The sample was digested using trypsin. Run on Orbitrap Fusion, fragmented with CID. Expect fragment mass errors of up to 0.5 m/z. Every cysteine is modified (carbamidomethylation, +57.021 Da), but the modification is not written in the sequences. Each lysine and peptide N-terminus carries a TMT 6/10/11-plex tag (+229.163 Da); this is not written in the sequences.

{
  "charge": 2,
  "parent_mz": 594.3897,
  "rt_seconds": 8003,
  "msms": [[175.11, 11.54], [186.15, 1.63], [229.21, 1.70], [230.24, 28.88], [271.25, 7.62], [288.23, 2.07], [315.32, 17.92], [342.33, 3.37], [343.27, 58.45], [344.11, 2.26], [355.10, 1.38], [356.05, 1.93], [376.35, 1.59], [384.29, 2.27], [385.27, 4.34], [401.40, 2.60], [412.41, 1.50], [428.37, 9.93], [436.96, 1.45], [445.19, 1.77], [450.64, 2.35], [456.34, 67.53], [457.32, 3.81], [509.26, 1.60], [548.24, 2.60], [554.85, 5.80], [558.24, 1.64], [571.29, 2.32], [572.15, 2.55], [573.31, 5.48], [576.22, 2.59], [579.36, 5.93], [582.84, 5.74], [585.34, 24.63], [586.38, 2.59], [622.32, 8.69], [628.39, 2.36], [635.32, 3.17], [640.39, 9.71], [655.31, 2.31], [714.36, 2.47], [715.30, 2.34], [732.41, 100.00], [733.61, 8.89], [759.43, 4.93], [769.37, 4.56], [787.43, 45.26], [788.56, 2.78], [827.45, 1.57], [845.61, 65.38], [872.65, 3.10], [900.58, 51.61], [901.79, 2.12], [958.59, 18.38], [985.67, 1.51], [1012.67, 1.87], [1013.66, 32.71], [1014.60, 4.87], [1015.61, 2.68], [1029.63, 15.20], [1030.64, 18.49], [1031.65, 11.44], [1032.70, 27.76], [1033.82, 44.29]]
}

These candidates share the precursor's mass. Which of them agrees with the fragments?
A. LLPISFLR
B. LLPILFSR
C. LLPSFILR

C.

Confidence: 99%
Annotated peaks:
y(1)	175.11
y(2)	288.23
y(3)	401.40
y(5)	635.32
y(6)	732.41
y(7)	845.61
b(1)	343.27
b(2)	456.34
b(4)	640.39
b(5)	787.43
b(6)	900.58
b(7)	1013.66
y(2)-NH3	271.25
y(3)-NH3	384.29
y(6)-H2O	714.36
b(4)-H2O	622.32
a(1)	315.32
a(2)	428.37
a(6)	872.65
precursor-H2O++	585.34
b(2) isotope	457.32
y(6) isotope	733.61
b(5) isotope	788.56
b(7) isotope	1014.60